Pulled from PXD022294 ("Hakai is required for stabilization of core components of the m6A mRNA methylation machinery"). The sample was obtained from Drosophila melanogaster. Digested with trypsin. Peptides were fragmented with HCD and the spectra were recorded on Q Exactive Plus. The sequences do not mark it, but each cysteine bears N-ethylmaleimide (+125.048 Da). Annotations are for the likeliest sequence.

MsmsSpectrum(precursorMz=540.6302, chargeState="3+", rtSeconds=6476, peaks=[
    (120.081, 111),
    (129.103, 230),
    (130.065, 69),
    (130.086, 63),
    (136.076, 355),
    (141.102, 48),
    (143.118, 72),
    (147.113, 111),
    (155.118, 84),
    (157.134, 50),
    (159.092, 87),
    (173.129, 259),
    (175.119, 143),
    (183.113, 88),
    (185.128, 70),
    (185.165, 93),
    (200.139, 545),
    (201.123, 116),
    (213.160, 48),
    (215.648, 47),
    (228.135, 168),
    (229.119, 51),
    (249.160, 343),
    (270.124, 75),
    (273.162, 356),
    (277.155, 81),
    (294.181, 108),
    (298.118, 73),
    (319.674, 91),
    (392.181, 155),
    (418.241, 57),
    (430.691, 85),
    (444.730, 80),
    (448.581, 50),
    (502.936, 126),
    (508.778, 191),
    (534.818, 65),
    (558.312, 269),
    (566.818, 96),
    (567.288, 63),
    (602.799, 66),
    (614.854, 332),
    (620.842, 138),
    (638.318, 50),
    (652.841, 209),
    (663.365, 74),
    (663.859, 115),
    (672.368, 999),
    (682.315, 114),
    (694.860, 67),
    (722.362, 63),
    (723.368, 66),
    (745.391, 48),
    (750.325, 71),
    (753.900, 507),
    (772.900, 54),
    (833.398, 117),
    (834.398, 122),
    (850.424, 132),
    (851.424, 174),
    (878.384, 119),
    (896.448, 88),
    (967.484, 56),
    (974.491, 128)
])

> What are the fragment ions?
175.119 y1 +R, 215.648 y3²⁺ +RV, 273.162 y4²⁺ +D, 444.730 y7²⁺ +VED, 508.778 y8²⁺ +K, 558.312 y9²⁺ +V, 614.854 y10²⁺ +L, 672.368 y11²⁺ +D, 448.581 y11³⁺, 753.900 y12²⁺ +Y, 502.936 y12³⁺, 277.155 b2 +LY, 392.181 b3 +D, 663.365 y11-H2O²⁺, 663.859 y11-NH3²⁺, 745.391 y12-NH3²⁺, 249.160 a2, 185.165 int(LV-CO), 201.123 int(DL-CO), 213.160 int(LV), 229.119 int(DL), 136.076 immonium Y

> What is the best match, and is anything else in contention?
LYDLVKVEDDRVR, 0.99